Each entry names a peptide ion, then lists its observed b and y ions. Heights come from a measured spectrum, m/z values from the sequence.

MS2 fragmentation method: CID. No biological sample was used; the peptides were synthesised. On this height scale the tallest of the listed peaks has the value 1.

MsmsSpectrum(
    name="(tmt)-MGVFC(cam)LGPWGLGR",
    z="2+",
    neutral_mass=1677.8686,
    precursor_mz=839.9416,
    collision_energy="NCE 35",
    data=[(343.19, 0.01, "y6++"), (345.22, 0.03, "y3"), (361.21, 0.37, "b1"), (371.70, 0.01, "y7++"), (402.25, 0.10, "y4"), (418.23, 0.45, "b2"), (508.26, 0.01, "y9++"), (517.30, 0.73, "b3"), (588.33, 0.07, "y5"), (631.33, 0.05, "y11++"), (659.84, 0.02, "y12++"), (664.37, 0.42, "b4"), (685.38, 0.33, "y6"), (742.40, 0.92, "y7"), (824.40, 0.75, "b5"), (855.48, 0.31, "y8"), (937.48, 0.67, "b6"), (994.51, 0.86, "b7"), (1015.51, 0.56, "y9"), (1162.58, 1.00, "y10"), (1261.65, 0.15, "y11"), (1277.64, 0.18, "b9"), (1318.67, 0.85, "y12"), (1334.66, 0.17, "b10"), (1447.74, 0.11, "b11"), (1504.76, 0.16, "b12")]
)

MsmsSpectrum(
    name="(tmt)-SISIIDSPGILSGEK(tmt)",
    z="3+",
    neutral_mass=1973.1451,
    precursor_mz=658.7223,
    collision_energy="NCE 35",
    data=[(376.28, 0.44, "y1"), (381.73, 0.04, "y5++"), (430.29, 0.15, "b2"), (505.32, 0.41, "y2"), (515.31, 0.33, "y8++"), (517.32, 0.04, "b3"), (558.83, 0.07, "y9++"), (562.34, 1.00, "y3"), (616.34, 0.07, "y10++"), (630.40, 0.22, "b4"), (649.37, 0.56, "y4"), (743.49, 0.37, "b5"), (762.46, 0.33, "y5"), (858.51, 0.19, "b6"), (945.55, 0.30, "b7"), (1099.62, 0.11, "b9"), (1212.70, 0.07, "b10")]
)

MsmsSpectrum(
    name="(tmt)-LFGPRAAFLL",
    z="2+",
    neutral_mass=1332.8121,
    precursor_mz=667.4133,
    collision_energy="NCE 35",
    data=[(245.19, 0.04, "y2"), (343.25, 0.26, "b1"), (392.25, 0.03, "y3"), (400.75, 0.15, "b5++"), (422.76, 0.03, "y8++"), (436.27, 0.04, "b6++"), (463.29, 0.08, "y4"), (471.79, 0.14, "b7++"), (490.32, 0.20, "b2"), (545.32, 0.64, "b8++"), (547.34, 0.17, "b3"), (601.87, 1.00, "b9++"), (644.40, 0.04, "b4"), (787.48, 0.13, "y7"), (800.50, 0.03, "b5"), (844.50, 0.35, "y8"), (871.54, 0.01, "b6"), (942.57, 0.06, "b7"), (991.57, 0.81, "y9"), (1089.64, 0.21, "b8"), (1202.72, 0.05, "b9")]
)

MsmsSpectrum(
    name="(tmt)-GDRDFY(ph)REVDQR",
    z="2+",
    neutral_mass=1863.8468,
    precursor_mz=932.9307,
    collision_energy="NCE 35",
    data=[(287.19, 0.01, "b1"), (303.18, 0.49, "y2"), (401.71, 0.02, "y6++"), (402.22, 0.15, "b2"), (517.27, 0.06, "y4"), (558.32, 0.05, "b3"), (610.28, 0.03, "b7++"), (646.32, 0.03, "y5"), (654.27, 0.04, "y9++"), (673.35, 0.19, "b4"), (674.80, 0.14, "b8++"), (724.33, 0.03, "b9++"), (732.33, 0.60, "y10++"), (781.85, 0.07, "b10++"), (789.84, 0.04, "y11++"), (802.42, 0.02, "y6"), (820.42, 0.02, "b5"), (845.87, 0.11, "b11++"), (1192.51, 0.14, "y8"), (1219.55, 0.01, "b7"), (1307.54, 0.02, "y9"), (1348.59, 0.07, "b8"), (1447.66, 0.11, "b9"), (1463.64, 0.04, "y10"), (1562.68, 1.00, "b10"), (1690.74, 0.02, "b11")]
)